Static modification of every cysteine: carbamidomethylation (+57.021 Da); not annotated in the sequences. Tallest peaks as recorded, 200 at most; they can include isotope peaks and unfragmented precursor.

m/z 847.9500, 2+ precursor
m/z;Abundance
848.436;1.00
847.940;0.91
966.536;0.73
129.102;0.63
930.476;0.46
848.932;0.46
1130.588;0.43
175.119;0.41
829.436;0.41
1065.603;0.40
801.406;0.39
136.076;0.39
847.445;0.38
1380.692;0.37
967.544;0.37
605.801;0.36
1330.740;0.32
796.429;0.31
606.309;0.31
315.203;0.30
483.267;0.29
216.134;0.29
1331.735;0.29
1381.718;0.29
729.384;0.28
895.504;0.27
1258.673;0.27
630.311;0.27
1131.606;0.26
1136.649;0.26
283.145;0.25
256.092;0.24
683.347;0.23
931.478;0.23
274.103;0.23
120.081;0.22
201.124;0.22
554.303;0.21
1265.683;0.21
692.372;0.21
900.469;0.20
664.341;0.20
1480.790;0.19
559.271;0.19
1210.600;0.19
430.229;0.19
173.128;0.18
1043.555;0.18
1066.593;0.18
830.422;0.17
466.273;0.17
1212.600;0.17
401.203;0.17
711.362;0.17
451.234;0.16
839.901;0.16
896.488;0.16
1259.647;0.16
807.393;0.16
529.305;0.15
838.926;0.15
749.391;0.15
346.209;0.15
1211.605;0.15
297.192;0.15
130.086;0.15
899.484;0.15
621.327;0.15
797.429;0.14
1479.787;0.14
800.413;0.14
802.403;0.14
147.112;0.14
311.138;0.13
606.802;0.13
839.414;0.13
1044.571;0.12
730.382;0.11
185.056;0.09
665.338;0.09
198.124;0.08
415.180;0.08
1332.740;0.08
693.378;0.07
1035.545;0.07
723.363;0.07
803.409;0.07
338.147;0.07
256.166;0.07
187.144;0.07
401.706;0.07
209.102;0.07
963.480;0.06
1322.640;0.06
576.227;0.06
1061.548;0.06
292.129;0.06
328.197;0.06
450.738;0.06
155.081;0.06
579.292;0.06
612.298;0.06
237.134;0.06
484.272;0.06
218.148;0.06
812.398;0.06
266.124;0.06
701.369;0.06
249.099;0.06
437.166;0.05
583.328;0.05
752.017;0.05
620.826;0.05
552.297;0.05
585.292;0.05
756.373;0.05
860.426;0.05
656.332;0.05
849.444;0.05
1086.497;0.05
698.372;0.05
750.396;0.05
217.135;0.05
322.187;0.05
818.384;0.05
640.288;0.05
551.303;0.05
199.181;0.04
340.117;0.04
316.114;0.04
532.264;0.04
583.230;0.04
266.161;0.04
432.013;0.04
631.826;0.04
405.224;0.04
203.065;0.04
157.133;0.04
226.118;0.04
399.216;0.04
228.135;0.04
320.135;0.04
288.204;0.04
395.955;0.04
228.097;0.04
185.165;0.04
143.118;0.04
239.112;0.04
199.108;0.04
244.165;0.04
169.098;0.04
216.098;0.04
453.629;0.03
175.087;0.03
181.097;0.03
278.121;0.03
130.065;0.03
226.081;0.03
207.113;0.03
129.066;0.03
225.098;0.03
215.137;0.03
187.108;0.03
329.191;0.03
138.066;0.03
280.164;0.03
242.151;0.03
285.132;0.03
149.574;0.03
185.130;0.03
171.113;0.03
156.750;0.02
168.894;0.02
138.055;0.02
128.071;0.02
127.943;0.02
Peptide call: SKVDEAVAVLQ(deam)AHQAK [very strong, 99%]
Modifications: deamidation on Q11 | Elemental formula: C73H123N21O25 | Calculated monoisotopic mass: 1693.8999 Da | Mass error: -8.5 ppm | Share of listed intensity explained: 32% | Observed mass: 1693.885 Da | Order not fixed by the main ion series: S1-K2
Labelled peaks: 129.102 = y(1)-H2O+ | 130.086 = y(1)-NH3+ | 147.112 = y(1)+ | 198.124 = b(2)-H2O+ | 199.108 = b(2)-NH3+ | 201.124 = y(2)-NH3+ | 216.134 = b(2)+ | 217.135 = b(2)+ iso1 | 218.148 = y(2)+ | 242.151 = int. AVA | 297.192 = b(3)-H2O+ | 315.203 = b(3)+ | 316.114 = int. DEA | 328.197 = y(3)-H2O+ | 338.147 = int. Q(deam)AH | 346.209 = y(3)+ | 415.180 = int. VDEA | 430.229 = b(4)+ | 483.267 = y(4)+ | 484.272 = y(4)+ iso1 | 554.303 = y(5)+ | 559.271 = b(5)+ | 612.298 = b(6)-H2O+ | 630.311 = b(6)+ | 683.347 = y(6)+ | 711.362 = b(7)-H2O+ | 729.384 = b(7)+ | 730.382 = b(7)+ iso1 | 796.429 = y(7)+ | 797.429 = y(7)+ iso1 | 800.413 = b(8)+ | 895.504 = y(8)+ | 899.484 = b(9)+ | 966.536 = y(9)+ | 967.544 = y(9)+ iso1 | 1065.603 = y(10)+ | 1136.649 = y(11)+ | 1265.683 = y(12)+ | 1479.787 = y(14)+ | 1480.790 = y(14)+ iso1
Another precursor seems to contribute: DSAYQSITHYRPVSA, charge 2, m/z 847.91; its peaks: 203.065 = b(2)+ | 274.103 = b(3)+ | 437.166 = b(4)+ | 529.305 = y(5)+ | 692.372 = y(6)+ | 829.436 = y(7)+ | 930.476 = y(8)+ | 1043.555 = y(9)+ | 1130.588 = y(10)+

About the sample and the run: Taxon: Homo sapiens. Conditions of this sample: run type: fraction series; strain: HEK293; material: cells; dose: 250 µg peptide; fraction: 06. The peptides result from digestion with trypsin. These are HCD spectra.